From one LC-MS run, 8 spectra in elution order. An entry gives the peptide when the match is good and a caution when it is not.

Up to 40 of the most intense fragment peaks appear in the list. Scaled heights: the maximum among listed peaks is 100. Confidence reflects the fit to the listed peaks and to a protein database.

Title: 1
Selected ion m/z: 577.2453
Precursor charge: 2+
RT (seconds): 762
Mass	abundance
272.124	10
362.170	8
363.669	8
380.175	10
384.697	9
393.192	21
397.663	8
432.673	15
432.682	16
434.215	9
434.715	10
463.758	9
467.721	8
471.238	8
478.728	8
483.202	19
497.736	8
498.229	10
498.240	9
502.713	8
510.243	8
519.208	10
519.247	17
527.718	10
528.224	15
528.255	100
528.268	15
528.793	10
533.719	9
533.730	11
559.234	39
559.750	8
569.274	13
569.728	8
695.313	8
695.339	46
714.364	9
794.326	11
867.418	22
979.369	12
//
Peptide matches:
  STTAHS(ph)WQR (near certain)
Modifications: phosphorylation on S6
Theoretical neutral mass: 1152.4713 Da
Peaks accounted for: 272.124 -> b3-H2O, 432.682 -> y6^2+, 434.215 -> y7-H3PO4^2+, 434.715 -> y7-H3PO4^2+ isotope, 483.202 -> y7^2+, 498.229 -> b5, 528.255 -> precursor-H3PO4^2+, 533.730 -> y8^2+, 695.339 -> y5-H3PO4, 867.418 -> y7-H3PO4, 979.369 -> b8

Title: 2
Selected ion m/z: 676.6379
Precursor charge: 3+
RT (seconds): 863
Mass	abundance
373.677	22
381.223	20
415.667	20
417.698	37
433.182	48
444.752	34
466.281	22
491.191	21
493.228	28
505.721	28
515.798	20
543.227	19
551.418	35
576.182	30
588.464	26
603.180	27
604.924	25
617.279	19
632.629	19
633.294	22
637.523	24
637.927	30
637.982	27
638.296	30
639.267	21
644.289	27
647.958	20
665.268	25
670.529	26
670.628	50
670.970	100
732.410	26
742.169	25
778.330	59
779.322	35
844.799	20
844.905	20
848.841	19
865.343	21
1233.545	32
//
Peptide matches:
  QLSSPNHSPSQSPNQS(ph)PR (toss-up)
Peaks accounted for: 373.677 -> b7-H2O^2+, 417.698 -> b8-NH3^2+, 433.182 -> y7^2+, 617.279 -> b12-NH3^2+, 670.628 -> precursor-H2O^3+, 670.970 -> precursor-NH3^3+, 778.330 -> y6, 844.905 -> y16-H3PO4^2+, 865.343 -> y7, 1233.545 -> b12-NH3

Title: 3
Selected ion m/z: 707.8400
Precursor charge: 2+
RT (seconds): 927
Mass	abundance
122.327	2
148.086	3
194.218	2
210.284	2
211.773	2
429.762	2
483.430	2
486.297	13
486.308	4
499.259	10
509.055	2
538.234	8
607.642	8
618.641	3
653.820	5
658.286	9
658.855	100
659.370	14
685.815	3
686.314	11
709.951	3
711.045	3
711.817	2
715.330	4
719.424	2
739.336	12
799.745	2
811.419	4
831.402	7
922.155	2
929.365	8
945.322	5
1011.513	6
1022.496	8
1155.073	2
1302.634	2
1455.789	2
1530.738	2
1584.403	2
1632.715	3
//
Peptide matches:
  RSATSTSAS(ph)PTLR (long shot)
  RSATSTS(ph)ASPTLR (long shot)
  RSATS(ph)TSASPTLR (long shot)
Peaks accounted for (best match): 486.308 -> y4, 658.855 -> precursor-H3PO4^2+, 831.402 -> b9-H3PO4, 929.365 -> b9

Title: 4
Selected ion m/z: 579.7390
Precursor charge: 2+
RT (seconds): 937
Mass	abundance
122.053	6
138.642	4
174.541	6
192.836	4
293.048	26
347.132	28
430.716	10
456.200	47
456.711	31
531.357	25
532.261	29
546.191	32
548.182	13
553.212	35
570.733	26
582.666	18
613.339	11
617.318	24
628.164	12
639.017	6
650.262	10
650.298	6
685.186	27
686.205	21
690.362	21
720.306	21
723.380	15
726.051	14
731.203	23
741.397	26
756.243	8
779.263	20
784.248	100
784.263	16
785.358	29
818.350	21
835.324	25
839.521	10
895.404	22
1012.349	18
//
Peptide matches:
  SC(cam)HY(ph)GVIDK (likely)
Peaks accounted for: 456.200 -> y7^2+, 570.733 -> precursor-H2O^2+, 628.164 -> b4, 685.186 -> b5, 784.248 -> b6, 1012.349 -> b8

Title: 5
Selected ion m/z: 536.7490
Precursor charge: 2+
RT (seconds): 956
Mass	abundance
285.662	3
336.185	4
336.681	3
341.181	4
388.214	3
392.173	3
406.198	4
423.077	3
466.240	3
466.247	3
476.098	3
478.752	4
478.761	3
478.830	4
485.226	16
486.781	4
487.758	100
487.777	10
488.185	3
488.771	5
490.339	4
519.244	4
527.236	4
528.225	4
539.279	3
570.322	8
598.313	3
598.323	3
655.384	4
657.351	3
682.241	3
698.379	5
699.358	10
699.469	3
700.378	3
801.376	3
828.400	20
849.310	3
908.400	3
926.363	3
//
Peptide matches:
  RQMS(ph)LTEK (very likely)
Modifications: phosphorylation on S4
Theoretical neutral mass: 1071.4784 Da
Peaks accounted for: 388.214 -> a3, 485.226 -> b4-H3PO4, 487.758 -> precursor-H3PO4^2+, 528.225 -> precursor-NH3^2+, 598.313 -> b5-H3PO4, 699.358 -> b6-H3PO4, 828.400 -> b7-H3PO4, 926.363 -> b7

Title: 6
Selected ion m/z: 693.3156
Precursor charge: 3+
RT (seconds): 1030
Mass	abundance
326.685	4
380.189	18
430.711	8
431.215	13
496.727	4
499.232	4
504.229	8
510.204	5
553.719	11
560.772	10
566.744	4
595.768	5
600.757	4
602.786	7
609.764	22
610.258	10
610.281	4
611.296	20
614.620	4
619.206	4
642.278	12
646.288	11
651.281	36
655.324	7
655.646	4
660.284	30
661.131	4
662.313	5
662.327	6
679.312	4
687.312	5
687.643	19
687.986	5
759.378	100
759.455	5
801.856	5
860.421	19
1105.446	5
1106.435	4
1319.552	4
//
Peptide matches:
  S(ph)PPREGSQGELTPANSQSR (toss-up)
  SPPREGS(ph)QGELTPANSQSR (long shot)
Peaks accounted for (best match): 380.189 -> y7^2+, 430.711 -> y8^2+, 504.229 -> b10-H3PO4^2+, 560.772 -> b11-H3PO4^2+, 600.757 -> b11-H2O^2+, 609.764 -> b11^2+, 611.296 -> b12-H3PO4^2+, 651.281 -> b12-H2O^2+, 660.284 -> b12^2+, 662.327 -> y6, 679.312 -> y13-NH3^2+, 687.312 -> precursor-H2O^3+, 687.643 -> precursor-NH3^3+, 759.378 -> y7, 860.421 -> y8, 1105.446 -> b10, 1319.552 -> b12

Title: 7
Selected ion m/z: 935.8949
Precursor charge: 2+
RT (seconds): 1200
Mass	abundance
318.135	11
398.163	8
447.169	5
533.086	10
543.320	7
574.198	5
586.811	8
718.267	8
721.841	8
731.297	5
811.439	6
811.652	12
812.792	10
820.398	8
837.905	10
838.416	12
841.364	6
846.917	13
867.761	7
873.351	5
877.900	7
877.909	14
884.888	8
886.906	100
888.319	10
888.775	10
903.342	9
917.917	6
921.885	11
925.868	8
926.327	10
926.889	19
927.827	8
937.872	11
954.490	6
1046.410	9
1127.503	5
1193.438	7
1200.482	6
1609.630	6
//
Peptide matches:
  RY(ph)SSSGTPSSAS(ph)PALSR (long shot)
  RYSS(ph)SGTPSSAS(ph)PALSR (long shot)
  RY(ph)SSSGT(ph)PSSASPALSR (long shot)
  RY(ph)SSSGTPS(ph)SASPALSR (long shot)
Peaks accounted for (best match): 543.320 -> y5, 574.198 -> b4, 718.267 -> b6, 886.906 -> precursor-H3PO4^2+, 926.889 -> precursor-H2O^2+, 954.490 -> y10-H3PO4, 1609.630 -> b15

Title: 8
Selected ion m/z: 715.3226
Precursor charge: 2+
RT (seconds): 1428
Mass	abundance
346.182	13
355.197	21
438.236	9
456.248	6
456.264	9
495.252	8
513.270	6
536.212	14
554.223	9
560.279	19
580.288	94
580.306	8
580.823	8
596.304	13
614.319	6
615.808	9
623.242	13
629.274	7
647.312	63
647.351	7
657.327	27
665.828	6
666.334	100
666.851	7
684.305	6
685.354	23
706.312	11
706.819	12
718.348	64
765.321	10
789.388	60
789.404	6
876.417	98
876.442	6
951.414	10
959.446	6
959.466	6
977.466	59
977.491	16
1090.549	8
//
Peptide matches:
  TAS(ph)LTSAASVDGNR (very likely)
Modifications: phosphorylation on S3
Theoretical neutral mass: 1428.6246 Da
Peaks accounted for: 346.182 -> y3, 355.197 -> b4-H3PO4, 456.248 -> b5-H3PO4, 536.212 -> b5-H2O, 554.223 -> b5, 560.279 -> y5, 580.288 -> y12-H3PO4^2+, 614.319 -> b7-H3PO4, 615.808 -> y13-H3PO4^2+, 623.242 -> b6-H2O, 629.274 -> y12^2+, 647.312 -> y6, 666.334 -> precursor-H3PO4^2+, 685.354 -> b8-H3PO4, 706.312 -> precursor-H2O^2+, 706.819 -> precursor-H2O^2+ isotope, 718.348 -> y7, 765.321 -> b8-H2O, 789.388 -> y8, 876.417 -> y9, 951.414 -> b10-H2O, 959.446 -> y10-H2O, 977.466 -> y10, 1090.549 -> y11

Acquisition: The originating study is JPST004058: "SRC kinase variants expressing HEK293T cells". This sample is of Homo sapiens origin. Cleavage enzyme: trypsin.